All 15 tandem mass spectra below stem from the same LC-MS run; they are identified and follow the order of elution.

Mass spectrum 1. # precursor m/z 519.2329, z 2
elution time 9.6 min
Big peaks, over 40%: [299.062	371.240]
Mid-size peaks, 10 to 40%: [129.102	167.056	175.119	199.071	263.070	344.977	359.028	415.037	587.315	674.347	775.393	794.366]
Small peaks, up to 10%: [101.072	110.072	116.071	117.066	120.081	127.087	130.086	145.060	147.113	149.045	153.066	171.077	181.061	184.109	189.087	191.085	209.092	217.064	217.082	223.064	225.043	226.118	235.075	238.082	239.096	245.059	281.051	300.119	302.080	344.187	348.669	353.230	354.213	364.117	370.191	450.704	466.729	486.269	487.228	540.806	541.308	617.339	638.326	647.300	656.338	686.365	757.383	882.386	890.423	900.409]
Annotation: 175.119 (y1), 199.071 (b2-CH4SO), 235.075 (a2), 245.059 (b2-H2O), 263.070 (b2), 300.119 (b3-CH4SO), 353.230 (y3-H2O), 354.213 (y3-NH3), 364.117 (b3), 371.240 (y3), 486.269 (y4), 587.315 (y5), 656.338 (y6-H2O), 674.347 (y6), 757.383 (y7-H2O), 775.393 (y7), 890.423 (y8)
Match: M(ox)DTSTDPVR
Reliability: 99%
Competing matches: none in contention
Mods: oxidation on M1
Source protein: A-kinase anchor protein 3 (AKAP3, O75969)
Position in protein: 32-40
Measured neutral mass: 1036.451 Da

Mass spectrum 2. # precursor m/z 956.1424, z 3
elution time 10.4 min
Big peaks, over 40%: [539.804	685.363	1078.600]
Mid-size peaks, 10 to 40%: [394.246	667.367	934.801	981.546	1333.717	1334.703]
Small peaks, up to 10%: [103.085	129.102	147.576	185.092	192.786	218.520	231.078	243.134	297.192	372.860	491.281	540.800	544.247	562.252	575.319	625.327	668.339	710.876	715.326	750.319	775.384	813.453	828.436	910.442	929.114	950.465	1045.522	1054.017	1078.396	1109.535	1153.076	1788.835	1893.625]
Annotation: 185.092 (internal-SP), 243.134 (b2), 297.192 (internal-PAK), 394.246 (internal-PPAK), 491.281 (y9^2+), 539.804 (y10^2+), 544.247 (b5-H2O), 562.252 (b5), 575.319 (y11^2+), 667.367 (y13^2+), 668.339 (y6-NH3), 685.363 (y6), 710.876 (y14^2+), 715.326 (b13-NH3^2+), 813.453 (y7), 950.465 (precursor-NH3^3+), 981.546 (y9), 1078.600 (y10), 1153.076 (y22^2+), 1333.717 (y13), 1788.835 (b17)
Match: LEM(ox)TAAKNTNNNQSPSAPPAKPPSTQR
Reliability: 90%
Competing matches: none in contention
Mods: oxidation on M3
Source protein: A-kinase anchor protein 4 (AKAP4, Q5JQC9)
Position in protein: 177-203
Measured neutral mass: 2865.405 Da

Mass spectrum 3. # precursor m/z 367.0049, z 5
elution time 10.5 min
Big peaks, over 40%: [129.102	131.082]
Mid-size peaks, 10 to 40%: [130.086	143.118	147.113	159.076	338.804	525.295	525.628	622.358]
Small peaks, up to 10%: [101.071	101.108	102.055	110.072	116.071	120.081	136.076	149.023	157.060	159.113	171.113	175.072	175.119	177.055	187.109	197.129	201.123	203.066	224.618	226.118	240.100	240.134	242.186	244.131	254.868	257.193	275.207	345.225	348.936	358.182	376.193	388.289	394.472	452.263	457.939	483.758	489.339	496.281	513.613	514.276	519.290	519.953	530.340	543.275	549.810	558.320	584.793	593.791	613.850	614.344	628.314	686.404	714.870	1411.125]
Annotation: 101.071 (immonium Q), 101.108 (immonium K), 129.102 (y1-H2O), 130.086 (y1-NH3), 131.082 (a2), 147.113 (y1), 159.076 (b2), 240.134 (b3-H2O), 275.207 (y2), 388.289 (y3), 457.939 (y11^3+), 489.339 (y4), 496.281 (y12^3+), 525.295 (y13^3+), 525.628 (y13^3+ iso1), 549.810 (y9-NH3^2+), 613.850 (y10-NH3^2+), 622.358 (y10^2+), 686.404 (y11^2+)
Match: SAVSDKQDRLNQTLKK
Reliability: 99%
Competing matches: none in contention
Mods: none
Source protein: Heat shock 70 kDa protein 4L (HSPA4L, O95757)
Position in protein: 559-574
Measured neutral mass: 1829.988 Da

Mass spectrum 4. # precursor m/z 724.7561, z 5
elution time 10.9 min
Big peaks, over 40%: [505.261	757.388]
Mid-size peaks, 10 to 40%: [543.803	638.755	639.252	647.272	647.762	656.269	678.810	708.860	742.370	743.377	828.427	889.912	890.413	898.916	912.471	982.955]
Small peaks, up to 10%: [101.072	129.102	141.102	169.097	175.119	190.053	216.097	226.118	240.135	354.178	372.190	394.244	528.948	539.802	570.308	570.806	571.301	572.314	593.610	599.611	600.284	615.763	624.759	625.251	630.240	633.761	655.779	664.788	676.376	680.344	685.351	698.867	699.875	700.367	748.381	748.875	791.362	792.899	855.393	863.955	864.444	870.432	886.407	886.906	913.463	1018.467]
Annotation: 101.072 (immonium Q), 141.102 (internal-AP-CO), 169.097 (internal-AP), 175.119 (y1), 190.053 (b1), 216.097 (internal-QS), 226.118 (internal-QP), 240.135 (internal-PAA), 354.178 (internal-QPQ), 505.261 (y14^3+), 528.948 (y15^3+), 543.803 (y9^2+), 599.611 (b16^3+), 678.810 (b12^2+), 680.344 (y12^2+), 708.860 (y13^2+), 748.381 (y14-H2O^2+), 748.875 (y14-NH3^2+), 757.388 (y14^2+), 791.362 (b14^2+), 792.899 (y15^2+), 828.427 (y16^2+), 855.393 (b15^2+), 863.955 (y17^2+), 889.912 (b16-H2O^2+), 890.413 (b16-NH3^2+), 898.916 (b16^2+), 912.471 (y18^2+), 982.955 (b18^2+), 1018.467 (b19^2+)
Match: (ac)-M(ox)EEGGRDKAPVQPQQSPAAAPGGTDEKPSGKERR
Reliability: 90%
Competing matches: none in contention
Mods: acetylation on the N-terminus and oxidation on M1
Source protein: 26S proteasome non-ATPase regulatory subunit 2 (PSMD2, Q13200)
Position in protein: 1-34
Measured neutral mass: 3618.744 Da

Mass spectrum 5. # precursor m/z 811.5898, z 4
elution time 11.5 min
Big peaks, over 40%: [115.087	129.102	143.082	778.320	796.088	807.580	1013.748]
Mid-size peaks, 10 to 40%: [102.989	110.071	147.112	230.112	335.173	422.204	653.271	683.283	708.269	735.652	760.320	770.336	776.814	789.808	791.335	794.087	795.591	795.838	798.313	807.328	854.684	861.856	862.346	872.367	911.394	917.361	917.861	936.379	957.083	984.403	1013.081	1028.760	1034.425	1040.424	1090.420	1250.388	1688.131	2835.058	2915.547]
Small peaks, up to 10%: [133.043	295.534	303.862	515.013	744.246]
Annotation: 110.071 (immonium H), 115.087 (a2), 129.102 (y1-H2O), 133.043 (immonium C(cam)), 143.082 (b2), 147.112 (y1), 230.112 (b3), 335.173 (y3), 422.204 (y4), 653.271 (y11^2+), 683.283 (y6), 778.320 (b20^3+), 795.591 (precursor-CH4SO^4+), 795.838 (precursor-CH4SO^4+ iso1), 796.088 (precursor-CH4SO^4+ iso2), 798.313 (y7), 807.328 (precursor-NH3^4+), 807.580 (precursor-NH3^4+ iso1), 861.856 (y14^2+), 911.394 (y8), 917.361 (y15-NH3^2+), 917.861 (y15-NH3^2+ iso1), 936.379 (b9), 1034.425 (y26^3+), 1040.424 (y9), 1090.420 (y18^2+)
Match: AASM(ox)SNRSDKAEEQC(cam)QEHQELDC(cam)TSGMK
Reliability: 90%
Competing matches: none in contention
Mods: oxidation on M4, carbamidomethylation on C15 and carbamidomethylation on C23
Source protein: A-kinase anchor protein 4 (AKAP4, Q5JQC9)
Position in protein: 663-690
Measured neutral mass: 3242.330 Da

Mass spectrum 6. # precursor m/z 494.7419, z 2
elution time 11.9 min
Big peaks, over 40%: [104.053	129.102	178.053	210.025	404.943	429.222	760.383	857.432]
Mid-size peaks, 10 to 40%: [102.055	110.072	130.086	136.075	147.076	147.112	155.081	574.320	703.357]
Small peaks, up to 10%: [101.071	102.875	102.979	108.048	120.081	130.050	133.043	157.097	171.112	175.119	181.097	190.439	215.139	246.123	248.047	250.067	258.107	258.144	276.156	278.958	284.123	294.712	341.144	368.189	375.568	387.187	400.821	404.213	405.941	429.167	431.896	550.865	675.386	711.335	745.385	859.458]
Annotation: 101.071 (immonium Q), 102.055 (immonium E), 104.053 (immonium M), 129.102 (y1-H2O), 130.086 (y1-NH3), 147.112 (y1), 155.081 (internal-PG), 171.112 (internal-GL), 258.107 (internal-QE), 258.144 (y2-H2O), 276.156 (y2), 284.123 (internal-PGE), 341.144 (internal-PGEG), 387.187 (y3-NH3), 404.213 (y3), 429.222 (y8^2+), 574.320 (y5), 703.357 (y6), 760.383 (y7), 857.432 (y8)
Match: MPGEGLQEK
Reliability: 99%
Competing matches: none in contention
Mods: none
Source protein: EF-hand calcium-binding domain-containing protein 5 (EFCAB5, A4FU69)
Position in protein: 1495-1503
Measured neutral mass: 987.469 Da

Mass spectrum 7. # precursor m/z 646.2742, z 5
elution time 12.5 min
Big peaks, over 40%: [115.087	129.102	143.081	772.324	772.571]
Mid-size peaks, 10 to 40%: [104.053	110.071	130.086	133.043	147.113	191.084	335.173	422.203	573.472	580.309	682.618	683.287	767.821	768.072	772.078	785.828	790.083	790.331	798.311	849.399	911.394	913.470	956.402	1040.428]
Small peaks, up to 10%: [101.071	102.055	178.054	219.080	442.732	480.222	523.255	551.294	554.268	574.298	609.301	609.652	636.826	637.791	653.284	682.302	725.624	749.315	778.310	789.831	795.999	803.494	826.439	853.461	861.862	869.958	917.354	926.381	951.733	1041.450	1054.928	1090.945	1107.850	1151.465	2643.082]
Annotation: 101.071 (immonium Q), 102.055 (immonium E), 104.053 (immonium M), 110.071 (immonium H), 115.087 (a2), 129.102 (y1-H2O), 130.086 (y1-NH3), 133.043 (immonium C(cam)), 143.081 (b2), 147.113 (y1), 191.084 (internal-SM-CO), 219.080 (internal-SM), 335.173 (y3), 422.203 (y4), 523.255 (y5), 653.284 (y11^2+), 683.287 (y6), 798.311 (y7), 861.862 (y14^2+), 911.394 (y8), 917.354 (y15-NH3^2+), 956.402 (y24^3+), 1040.428 (y9), 1054.928 (y17^2+), 1151.465 (y10-NH3)
Match: AASMSNRSDKAEEQC(cam)QEHQELDC(cam)TSGMK
Reliability: 90%
Competing matches: none in contention
Mods: carbamidomethylation on C15 and carbamidomethylation on C23
Source protein: A-kinase anchor protein 4 (AKAP4, Q5JQC9)
Position in protein: 663-690
Measured neutral mass: 3226.335 Da

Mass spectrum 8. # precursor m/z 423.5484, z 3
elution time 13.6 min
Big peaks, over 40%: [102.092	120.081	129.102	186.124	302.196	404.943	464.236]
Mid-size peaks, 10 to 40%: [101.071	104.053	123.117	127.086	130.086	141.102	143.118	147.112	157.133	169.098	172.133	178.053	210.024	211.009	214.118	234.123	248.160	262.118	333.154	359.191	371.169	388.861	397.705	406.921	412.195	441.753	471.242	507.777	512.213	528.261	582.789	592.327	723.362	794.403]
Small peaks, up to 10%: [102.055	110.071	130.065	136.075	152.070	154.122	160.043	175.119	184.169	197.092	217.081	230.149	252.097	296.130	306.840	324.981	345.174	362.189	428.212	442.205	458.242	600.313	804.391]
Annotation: 102.055 (immonium E), 104.053 (immonium M), 120.081 (immonium F), 129.102 (y1-H2O), 130.086 (y1-NH3), 147.112 (y1), 186.124 (a2), 197.092 (b2-NH3), 214.118 (b2), 230.149 (y2-H2O), 248.160 (y2), 333.154 (internal-NFA), 345.174 (internal-KSE), 359.191 (y3-H2O), 362.189 (y6^2+), 397.705 (y7^2+), 464.236 (y4), 471.242 (y8^2+), 528.261 (y9^2+), 592.327 (y5), 723.362 (y6), 794.403 (y7)
Match: NVNFAMKSETK
Reliability: 99%
Competing matches: none in contention
Mods: none
Source protein: A-kinase anchor protein 3 (AKAP3, O75969)
Position in protein: 419-429
Measured neutral mass: 1267.623 Da

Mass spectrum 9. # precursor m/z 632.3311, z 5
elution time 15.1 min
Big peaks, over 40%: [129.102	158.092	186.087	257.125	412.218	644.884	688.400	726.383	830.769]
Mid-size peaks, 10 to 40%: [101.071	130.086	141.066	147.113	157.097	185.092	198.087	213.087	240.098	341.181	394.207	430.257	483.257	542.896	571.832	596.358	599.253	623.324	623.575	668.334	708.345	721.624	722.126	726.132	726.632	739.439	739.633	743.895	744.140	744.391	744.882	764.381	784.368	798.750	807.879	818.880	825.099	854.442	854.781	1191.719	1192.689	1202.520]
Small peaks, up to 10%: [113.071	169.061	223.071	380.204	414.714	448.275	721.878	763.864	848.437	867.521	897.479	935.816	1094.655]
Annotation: 101.071 (immonium Q), 129.102 (y1-H2O), 130.086 (y1-NH3), 147.113 (y1), 157.097 (internal-SP-CO), 158.092 (a2), 169.061 (b2-NH3), 185.092 (internal-SP), 186.087 (b2), 213.087 (internal-PD), 240.098 (b3-NH3), 257.125 (b3), 341.181 (internal-PDK), 412.218 (internal-APDK), 430.257 (y11^3+), 448.275 (y4), 596.358 (y10^2+), 644.884 (y11^2+), 668.334 (b7), 688.400 (y12^2+), 739.439 (y6), 764.381 (b24^3+), 784.368 (b17^2+), 818.880 (b18-H2O^2+), 830.769 (y24^3+), 854.442 (y25^3+), 854.781 (y25^3+ iso1), 867.521 (y7), 1094.655 (y9), 1191.719 (y10)
Match: NAAPDKAPGSGDRVSGSSQSPPNLKYKSTLK
Reliability: 90%
Competing matches: none in contention
Mods: none
Source protein: A-kinase anchor protein 3 (AKAP3, O75969)
Position in protein: 189-219
Measured neutral mass: 3156.619 Da

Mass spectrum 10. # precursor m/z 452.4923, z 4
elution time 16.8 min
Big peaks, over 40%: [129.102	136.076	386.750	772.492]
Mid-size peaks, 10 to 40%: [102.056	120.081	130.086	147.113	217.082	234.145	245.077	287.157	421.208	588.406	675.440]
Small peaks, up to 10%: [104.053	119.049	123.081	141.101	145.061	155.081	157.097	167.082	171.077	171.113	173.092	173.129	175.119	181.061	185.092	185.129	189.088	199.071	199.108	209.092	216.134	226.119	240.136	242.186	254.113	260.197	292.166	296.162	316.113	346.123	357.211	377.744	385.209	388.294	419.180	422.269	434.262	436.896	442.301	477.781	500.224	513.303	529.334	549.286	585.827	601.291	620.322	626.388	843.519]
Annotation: 102.056 (immonium E), 129.102 (y1-H2O), 130.086 (y1-NH3), 136.076 (immonium Y), 147.113 (y1), 157.097 (internal-PS-CO), 167.082 (internal-PS-H2O), 171.113 (internal-PT-CO), 185.092 (internal-PS), 189.088 (internal-TD-CO), 199.071 (internal-TD-H2O), 199.108 (internal-PT), 217.082 (internal-TD), 242.186 (y2-H2O), 245.077 (internal-DE), 260.197 (y2), 292.166 (b2), 316.113 (internal-DEA), 346.123 (internal-TDE), 377.744 (y7-H2O^2+), 385.209 (internal-PSSI), 386.750 (y7^2+), 388.294 (y3), 421.208 (b3), 422.269 (y8^2+), 442.301 (internal-SIKI), 477.781 (y9-H2O^2+), 513.303 (internal-PSSIK), 585.827 (y11-H2O^2+), 588.406 (y5), 626.388 (internal-PSSIKI), 675.440 (y6), 772.492 (y7)
Match: YKEPTTDEAPSSIKIK
Reliability: 99%
Competing matches: none in contention
Mods: none
Source protein: Fibrous sheath-interacting protein 2 (FSIP2, Q5CZC0)
Position in protein: 5870-5885
Measured neutral mass: 1805.940 Da

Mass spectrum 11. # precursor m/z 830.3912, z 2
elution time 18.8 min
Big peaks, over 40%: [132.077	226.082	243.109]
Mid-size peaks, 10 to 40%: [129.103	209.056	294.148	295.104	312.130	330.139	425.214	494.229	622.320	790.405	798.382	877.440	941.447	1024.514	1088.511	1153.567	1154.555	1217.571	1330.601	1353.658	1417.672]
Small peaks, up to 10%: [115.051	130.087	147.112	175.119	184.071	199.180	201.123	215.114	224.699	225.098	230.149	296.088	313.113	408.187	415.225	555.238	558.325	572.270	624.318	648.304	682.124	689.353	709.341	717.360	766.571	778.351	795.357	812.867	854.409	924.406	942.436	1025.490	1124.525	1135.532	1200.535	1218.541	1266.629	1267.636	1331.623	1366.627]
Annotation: 129.103 (y1-H2O), 130.087 (y1-NH3), 147.112 (y1), 201.123 (internal-SL), 215.114 (a2), 225.098 (b2-H2O), 226.082 (b2-NH3), 230.149 (y2-CH4SO), 243.109 (b2), 294.148 (y2), 312.130 (b3-H2O), 313.113 (b3-NH3), 330.139 (b3), 425.214 (b4-H2O), 494.229 (y4), 555.238 (b5-NH3), 558.325 (y5-CH4SO), 572.270 (b5), 622.320 (y5), 709.341 (y12^2+), 854.409 (y7), 877.440 (y8-CH4SO), 924.406 (y8-NH3), 941.447 (y8), 1024.514 (y9-CH4SO), 1088.511 (y9), 1200.535 (y10-NH3), 1217.571 (y10), 1366.627 (b12), 1417.672 (y12)
Match: NQSLEFSTMKAEM(ox)K
Reliability: 99%
Competing matches: none in contention
Mods: oxidation on M13
Source protein: A-kinase anchor protein 4 (AKAP4, Q5JQC9)
Position in protein: 462-475
Measured neutral mass: 1658.768 Da

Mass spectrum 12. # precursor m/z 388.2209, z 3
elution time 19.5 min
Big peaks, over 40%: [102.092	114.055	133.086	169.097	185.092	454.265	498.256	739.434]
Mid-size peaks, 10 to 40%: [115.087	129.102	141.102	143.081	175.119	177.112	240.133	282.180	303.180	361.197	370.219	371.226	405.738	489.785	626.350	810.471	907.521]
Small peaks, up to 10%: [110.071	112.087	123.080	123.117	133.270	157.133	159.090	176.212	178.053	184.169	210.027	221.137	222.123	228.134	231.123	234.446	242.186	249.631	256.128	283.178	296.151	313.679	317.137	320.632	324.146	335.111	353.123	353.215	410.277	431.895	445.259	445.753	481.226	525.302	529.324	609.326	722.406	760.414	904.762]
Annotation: 110.071 (immonium H), 112.087 (immonium R-NH3), 114.055 (b1), 115.087 (internal-AA-CO), 141.102 (internal-AP-CO), 143.081 (internal-AA), 159.090 (immonium W), 169.097 (internal-AP), 175.119 (y1), 185.092 (b2), 228.134 (a3), 240.133 (internal-AAP), 242.186 (internal-LK), 249.631 (y3^2+), 256.128 (b3), 282.180 (internal-PAL), 296.151 (internal-HW-CO), 303.180 (y7^3+), 313.679 (y4^2+), 324.146 (internal-HW), 353.215 (internal-APAL), 361.197 (y2), 370.219 (y5^2+), 405.738 (y6^2+), 410.277 (internal-PALK), 445.753 (y7-NH3^2+), 454.265 (y7^2+), 481.226 (y3-NH3), 489.785 (y8^2+), 498.256 (y3), 525.302 (y9^2+), 609.326 (y4-NH3), 626.350 (y4), 722.406 (y5-NH3), 739.434 (y5), 810.471 (y6), 907.521 (y7)
Match: (ac)-AAAPALKHWR
Reliability: 99%
Competing matches: none in contention
Mods: acetylation on the N-terminus
Source protein: Alpha-mannosidase 2C1 (MAN2C1, Q9NTJ4)
Position in protein: 2-11
Measured neutral mass: 1161.641 Da

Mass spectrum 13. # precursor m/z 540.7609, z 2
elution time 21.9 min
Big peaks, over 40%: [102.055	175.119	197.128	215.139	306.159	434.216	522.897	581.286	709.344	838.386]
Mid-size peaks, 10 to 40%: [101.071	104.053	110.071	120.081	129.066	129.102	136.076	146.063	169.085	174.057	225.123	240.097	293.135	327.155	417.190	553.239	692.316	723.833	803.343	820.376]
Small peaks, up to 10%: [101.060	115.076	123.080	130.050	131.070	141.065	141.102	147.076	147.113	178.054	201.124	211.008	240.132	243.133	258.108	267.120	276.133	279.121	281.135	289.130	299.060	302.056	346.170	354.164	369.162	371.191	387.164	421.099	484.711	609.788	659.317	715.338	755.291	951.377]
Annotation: 101.071 (immonium Q), 102.055 (a1), 104.053 (immonium M), 120.081 (immonium F), 175.119 (y1), 215.139 (a2), 225.123 (b2-H2O), 240.097 (internal-EQ-H2O), 243.133 (b2), 258.108 (internal-EQ), 276.133 (internal-QF), 289.130 (y2-NH3), 306.159 (y2), 354.164 (b3-H2O), 371.191 (internal-LEQ), 417.190 (y3-NH3), 434.216 (y3), 581.286 (y4), 692.316 (y5-NH3), 709.344 (y5), 820.376 (y6-H2O), 838.386 (y6)
Match: ELEQFQMR
Reliability: 99%
Competing matches: none in contention
Mods: none
Source protein: Cilia- and flagella-associated protein 58 (CFAP58, Q5T655)
Position in protein: 273-280
Measured neutral mass: 1079.507 Da

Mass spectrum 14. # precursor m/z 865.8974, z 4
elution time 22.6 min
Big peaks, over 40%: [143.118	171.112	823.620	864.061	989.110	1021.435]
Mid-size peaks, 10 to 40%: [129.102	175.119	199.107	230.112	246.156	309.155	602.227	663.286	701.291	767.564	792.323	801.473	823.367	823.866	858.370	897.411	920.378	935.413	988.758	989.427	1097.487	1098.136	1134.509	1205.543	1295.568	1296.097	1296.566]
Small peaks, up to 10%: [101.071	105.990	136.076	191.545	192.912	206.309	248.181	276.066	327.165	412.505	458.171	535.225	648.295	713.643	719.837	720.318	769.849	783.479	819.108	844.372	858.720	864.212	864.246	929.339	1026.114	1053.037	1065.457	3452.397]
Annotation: 101.071 (immonium Q), 143.118 (a2), 171.112 (b2), 175.119 (y1), 199.107 (internal-PT), 230.112 (internal-TQ), 246.156 (y2), 309.155 (internal-PPN), 327.165 (internal-PTQ), 535.225 (y4), 663.286 (y5), 701.291 (internal-PTQC(cam)DV), 792.323 (y6), 823.367 (y28^4+), 823.620 (y28^4+ iso1), 823.866 (y28^4+ iso2), 864.061 (y22^3+), 920.378 (y7), 935.413 (y24^3+), 988.758 (y25^3+), 1021.435 (y8), 1097.487 (y28^3+), 1134.509 (y9), 1205.543 (y10), 1295.568 (y22^2+)
Match: AVPTQC(cam)DVPPNSRFDC(cam)APDKAITQEQC(cam)EAR
Reliability: 90%
Competing matches: none in contention
Mods: carbamidomethylation on C6, carbamidomethylation on C16 and carbamidomethylation on C27
Source protein: Lysosomal alpha-glucosidase (GAA, P10253)
Position in protein: 77-106
Measured neutral mass: 3459.560 Da

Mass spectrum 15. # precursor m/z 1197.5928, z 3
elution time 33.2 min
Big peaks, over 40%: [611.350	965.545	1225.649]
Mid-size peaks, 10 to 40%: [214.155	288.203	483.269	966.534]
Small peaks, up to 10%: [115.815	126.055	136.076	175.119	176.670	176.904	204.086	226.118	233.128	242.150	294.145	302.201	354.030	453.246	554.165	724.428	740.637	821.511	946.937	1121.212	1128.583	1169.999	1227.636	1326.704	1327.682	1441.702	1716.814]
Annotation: 136.076 (immonium Y), 175.119 (y1), 214.155 (a2), 226.118 (internal-PQ), 242.150 (b2), 288.203 (y2), 483.269 (y9^2+), 611.350 (y5), 724.428 (y6), 965.545 (y9), 1128.583 (y10), 1225.649 (y11), 1227.636 (b11), 1326.704 (y12), 1716.814 (y16)
Match: QLSTPQSQKQTLQNEYSSTDTPYPGSLPPELR
Reliability: 90%
Competing matches: none in contention
Mods: none
Measured neutral mass: 3589.757 Da

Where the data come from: Species of origin: Homo sapiens. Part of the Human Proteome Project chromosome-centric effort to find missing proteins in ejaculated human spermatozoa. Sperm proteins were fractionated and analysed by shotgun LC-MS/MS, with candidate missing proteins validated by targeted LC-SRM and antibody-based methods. Sample conditions: material: ejaculated spermatozoa. Protein cleavage by trypsin. The peptide ions were fragmented by HCD.